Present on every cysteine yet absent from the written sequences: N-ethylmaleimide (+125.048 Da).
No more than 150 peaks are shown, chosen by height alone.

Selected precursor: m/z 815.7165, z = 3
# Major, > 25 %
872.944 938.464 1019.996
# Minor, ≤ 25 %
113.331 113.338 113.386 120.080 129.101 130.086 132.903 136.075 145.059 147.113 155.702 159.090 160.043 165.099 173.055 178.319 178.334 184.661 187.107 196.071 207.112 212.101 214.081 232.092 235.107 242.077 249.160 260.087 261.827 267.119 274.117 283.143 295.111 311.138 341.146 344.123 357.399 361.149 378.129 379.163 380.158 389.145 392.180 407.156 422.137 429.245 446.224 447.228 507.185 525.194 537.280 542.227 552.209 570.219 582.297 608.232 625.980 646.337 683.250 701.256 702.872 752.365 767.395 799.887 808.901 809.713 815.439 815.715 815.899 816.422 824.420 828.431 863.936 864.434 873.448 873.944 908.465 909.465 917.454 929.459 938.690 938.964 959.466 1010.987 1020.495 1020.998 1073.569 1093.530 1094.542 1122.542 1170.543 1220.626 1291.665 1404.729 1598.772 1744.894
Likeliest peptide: DGSFYMPNELAFRPPSSSSLDK
Match probability: 99%
Mods: none
Molecular formula: C108H161N27O36S
Monoisotopic mass: 2444.1318 Da
Matched intensity: 82%
Bond coverage: 13 of 21
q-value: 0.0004
Species: Rhodotorula toruloides
Precursor neutral mass: 2444.128 Da
Peak labels:
872.944,y16^2
938.464,y17^2
1019.996,y18^2
1093.530,y19^2
873.448,y16^2+i
120.080,F immonium
260.087,b3
1020.495,y18^2+i
389.145,b4-18
917.454,y9
938.964,y17^2+i
570.219,b5
242.077,b3-18
863.936,y16-18^2
824.420,y15^2
136.075,Y immonium
311.138,internal-FY
809.713,precursor-18^3
552.209,b5-18
683.250,b6-18
407.156,b4
232.092,a3
1220.626,y11
542.227,a5
646.337,y12^2
702.872,y13^2
929.459,y17-18^2
1291.665,y12
173.055,b2
701.256,b6
341.146,internal-PNE
147.113,y1
873.944,y16^2+2i
379.163,a4
283.143,internal-FY-28
1010.987,y18-18^2
1020.998,y18^2+2i
1744.894,y16
767.395,y14^2
235.107,internal-SF
295.111,internal-YM
207.112,internal-SF-28
864.434,y16-18^2+i
212.101,internal-PN
130.086,y1-17
815.715,precursor^3
537.280,y10^2
145.059,a2
129.101,y1-18

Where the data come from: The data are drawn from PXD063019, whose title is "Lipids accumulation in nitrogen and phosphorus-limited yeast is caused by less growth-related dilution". Organisms in this study: Yarrowia lipolytica and Rhodotorula toruloides. Experimental condition: strain: IFO0880; material: cells; method: label-free data-dependent acquisition, Orbitrap Fusion Lumos. The proteins were cleaved with trypsin. Fragmentation technique: HCD.